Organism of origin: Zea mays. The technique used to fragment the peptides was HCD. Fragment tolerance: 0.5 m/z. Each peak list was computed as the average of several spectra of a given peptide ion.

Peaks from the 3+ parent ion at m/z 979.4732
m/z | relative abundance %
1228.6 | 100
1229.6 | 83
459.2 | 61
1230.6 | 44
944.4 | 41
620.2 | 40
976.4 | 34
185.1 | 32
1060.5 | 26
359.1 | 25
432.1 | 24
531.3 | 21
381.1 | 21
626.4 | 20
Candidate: SGAAVSM(ox)PGM(ox)MDTVLNLGLN(deam)DEVAAGLAAK - outside chance or SGAAVSM(ox)PGMM(ox)DTVLN(deam)LGLNDEVAAGLAAK - outside chance or SGAAVSM(ox)PGM(ox)MDTVLN(deam)LGLNDEVAAGLAAK - outside chance
The site of the modification is ambiguous.
Fragment matches for the leading candidate:
- b8++, 359.1
- y5, 459.2
- b7, 620.2
- y10, 944.4